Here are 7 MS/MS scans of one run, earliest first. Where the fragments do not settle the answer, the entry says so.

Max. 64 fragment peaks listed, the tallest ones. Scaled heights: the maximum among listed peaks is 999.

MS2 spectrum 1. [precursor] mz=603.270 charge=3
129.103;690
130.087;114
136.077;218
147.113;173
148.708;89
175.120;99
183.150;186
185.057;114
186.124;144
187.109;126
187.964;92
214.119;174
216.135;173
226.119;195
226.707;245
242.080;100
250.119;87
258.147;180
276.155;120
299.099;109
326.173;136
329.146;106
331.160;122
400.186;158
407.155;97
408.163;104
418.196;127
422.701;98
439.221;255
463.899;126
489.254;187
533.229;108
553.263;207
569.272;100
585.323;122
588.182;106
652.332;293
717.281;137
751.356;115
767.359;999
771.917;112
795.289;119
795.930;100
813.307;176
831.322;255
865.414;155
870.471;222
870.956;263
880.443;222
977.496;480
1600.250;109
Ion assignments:
y1-H2O 129.103
y1-NH3 130.087
Y immonium 136.077
y1 147.113
int(S(-h2o)D) 185.057
int(VN-CO) 186.124
int(VN) 214.119
int(SK) 216.135
int(GS(-h2o)D) 242.080
y2-H2O 258.147
y2 276.155
b4 299.099
int(DPI) 326.173
int(DVN) 329.146
int(SKD) 331.160
b9-H2O²⁺ 407.155
int(DSSK) 418.196
y3 439.221
y8²⁺ 489.254
y4 553.263
y5 652.332
y6 767.359
b9-H2O 813.307
b9 831.322
y7 880.443
y8 977.496
Possible identities: {"GGS(-h2o)DDSSKDPIDVNYEK": 0.15, "GGSD(-h2o)DSSKDPIDVNYEK": 0.15, "GGSDDS(-h2o)SKDPIDVNYEK": 0.15, "GGSDDSS(-h2o)KDPIDVNYEK": 0.15}

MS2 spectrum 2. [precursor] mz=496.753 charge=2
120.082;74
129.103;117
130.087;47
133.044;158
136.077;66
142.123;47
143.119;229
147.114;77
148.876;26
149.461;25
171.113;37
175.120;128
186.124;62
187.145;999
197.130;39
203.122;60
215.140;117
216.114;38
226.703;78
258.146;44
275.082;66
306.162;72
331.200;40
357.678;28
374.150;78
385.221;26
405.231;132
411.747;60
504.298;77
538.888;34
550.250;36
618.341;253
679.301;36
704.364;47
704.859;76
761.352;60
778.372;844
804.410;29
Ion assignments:
C(cam) immonium 133.044
y1 175.120
a2 187.145
b2-H2O 197.130
b2 215.140
int(C(cam)N) 275.082
y2 306.162
int(C(cam)NV) 374.150
y3 405.231
y4 504.298
y5 618.341
y6-NH3 761.352
y6 778.372
Possible identities: {"TLC(cam)NVVMR": 0.99}
Molecular formula: C40H73N13O12S2; Theoretical neutral mass: 991.4943 Da; Share of listed intensity explained: 68%; Source protein: U3 small nucleolar ribonucleoprotein protein IMP4 (IMP4, Q96G21); Residues: 163-170; Cleavage: one end was not made by the enzyme; Stretches of unproven order: T1-L2

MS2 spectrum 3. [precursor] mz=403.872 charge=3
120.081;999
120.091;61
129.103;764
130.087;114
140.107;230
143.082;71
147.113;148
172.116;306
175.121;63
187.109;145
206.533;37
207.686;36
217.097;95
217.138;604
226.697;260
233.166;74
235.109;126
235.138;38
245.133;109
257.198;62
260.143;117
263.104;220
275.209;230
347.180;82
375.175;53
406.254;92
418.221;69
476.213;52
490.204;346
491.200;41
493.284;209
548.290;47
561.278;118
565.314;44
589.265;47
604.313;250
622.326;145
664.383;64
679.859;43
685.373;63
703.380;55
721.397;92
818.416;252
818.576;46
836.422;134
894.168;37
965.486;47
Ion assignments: nothing assigned
Possible identities: no peptide assigned

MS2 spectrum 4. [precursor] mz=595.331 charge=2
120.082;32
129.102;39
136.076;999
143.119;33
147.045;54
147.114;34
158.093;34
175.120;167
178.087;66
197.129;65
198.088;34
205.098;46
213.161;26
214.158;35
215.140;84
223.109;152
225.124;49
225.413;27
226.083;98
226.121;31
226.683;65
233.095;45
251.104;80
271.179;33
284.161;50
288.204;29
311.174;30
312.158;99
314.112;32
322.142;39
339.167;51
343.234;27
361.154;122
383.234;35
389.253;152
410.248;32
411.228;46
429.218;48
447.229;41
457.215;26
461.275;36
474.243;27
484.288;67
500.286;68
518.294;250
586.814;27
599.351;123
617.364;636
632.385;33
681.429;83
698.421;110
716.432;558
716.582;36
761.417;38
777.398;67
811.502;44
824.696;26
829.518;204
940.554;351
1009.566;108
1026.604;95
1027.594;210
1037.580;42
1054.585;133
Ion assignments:
Y immonium 136.076
y1-NH3 158.093
y1 175.120
int(TI-H2O) 197.129
int(S(-h2o)Q) 198.088
a2 205.098
int(LV) 213.161
int(TI) 215.140
b2 233.095
y2-NH3 271.179
y2 288.204
int(S(-h2o)QL) 311.174
b3 361.154
y3 389.253
b4-NH3 457.215
b4 474.243
y4-H2O 500.286
y4 518.294
precursor-NH3²⁺ 586.814
y5-H2O 599.351
y5 617.364
y6-H2O 698.421
y6 716.432
y7-H2O 811.502
y7 829.518
y8-NH3 940.554
y9-NH3 1009.566
y9 1026.604
Possible identities: {"YS(-h2o)QLVVETIR": 0.85}
Molecular formula: C54H88N14O16; Theoretical neutral mass: 1188.6503 Da; Share of listed intensity explained: 68%; Source protein: Histone H1.10 (H1-10, Q92522); Residues: 48-57; Stretches of unproven order: none

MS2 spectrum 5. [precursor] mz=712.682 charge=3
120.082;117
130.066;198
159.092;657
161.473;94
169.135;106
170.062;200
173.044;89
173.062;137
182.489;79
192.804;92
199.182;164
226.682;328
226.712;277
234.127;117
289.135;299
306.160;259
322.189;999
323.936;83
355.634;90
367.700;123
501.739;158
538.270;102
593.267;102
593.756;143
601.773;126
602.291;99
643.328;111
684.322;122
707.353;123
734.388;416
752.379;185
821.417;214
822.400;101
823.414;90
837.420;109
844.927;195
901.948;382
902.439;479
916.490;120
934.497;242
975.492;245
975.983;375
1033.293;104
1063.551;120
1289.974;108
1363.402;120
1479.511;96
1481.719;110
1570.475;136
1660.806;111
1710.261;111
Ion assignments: nothing assigned
Possible identities: unidentified

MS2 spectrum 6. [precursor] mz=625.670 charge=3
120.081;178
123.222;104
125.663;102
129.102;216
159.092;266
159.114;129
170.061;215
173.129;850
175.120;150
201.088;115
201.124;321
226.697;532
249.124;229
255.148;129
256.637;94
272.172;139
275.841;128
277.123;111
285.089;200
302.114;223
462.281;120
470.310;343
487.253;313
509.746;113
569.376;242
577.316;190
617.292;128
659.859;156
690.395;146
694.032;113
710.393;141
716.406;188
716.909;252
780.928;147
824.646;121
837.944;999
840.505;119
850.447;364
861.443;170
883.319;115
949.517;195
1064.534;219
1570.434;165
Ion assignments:
a2 173.129
y1 175.120
b2 201.124
y2-NH3 255.148
y2 272.172
y4 470.310
y5 569.376
y12²⁺ 659.859
y13²⁺ 716.406
y13²⁺ isotope 716.909
y14²⁺ 780.928
y15²⁺ 837.944
Possible identities: {"TVNELQNLTAAEVVVPR with a sodium ion in place of a proton (+21.982 Da) (unlocalised)": 0.90}
Source protein: Insulin-like growth factor 2 mRNA-binding protein 1 (IGF2BP1, Q9NZI8); Residues: 509-525

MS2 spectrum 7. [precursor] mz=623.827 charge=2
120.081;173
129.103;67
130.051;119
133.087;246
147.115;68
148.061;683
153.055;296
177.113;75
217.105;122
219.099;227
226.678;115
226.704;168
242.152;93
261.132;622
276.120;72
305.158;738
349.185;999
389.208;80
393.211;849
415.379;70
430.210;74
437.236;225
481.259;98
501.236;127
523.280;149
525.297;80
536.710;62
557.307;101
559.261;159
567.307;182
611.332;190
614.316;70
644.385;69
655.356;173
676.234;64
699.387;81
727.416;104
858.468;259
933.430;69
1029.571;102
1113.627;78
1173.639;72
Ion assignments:
y1-H2O 130.051
y1 148.061
y2 219.099
int(LGA) 242.152
y3 276.120
y4 389.208
b4 557.307
y6-H2O 559.261
b6 727.416
Possible identities: {"KEWLLGMLGAE": 0.99}
Molecular formula: C57H91N13O16S; Theoretical neutral mass: 1245.6427 Da; Share of listed intensity explained: 19%; Source protein: DNA topoisomerase 2-alpha (TOP2A, P11388); Residues: 1034-1044; Cleavage: one end was not made by the enzyme; Stretches of unproven order: K1-L4, L5-G6

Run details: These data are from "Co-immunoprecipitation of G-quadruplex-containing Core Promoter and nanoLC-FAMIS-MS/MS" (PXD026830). The sample originates from Homo sapiens. Sample conditions: strain: HEK293T; material: nuclear extract; extract: pull-down with biotinylated G4-containing core promoter DNA; treatment: vehicle (DMSO). Digest: trypsin. These are HCD spectra acquired on Orbitrap Exploris 480.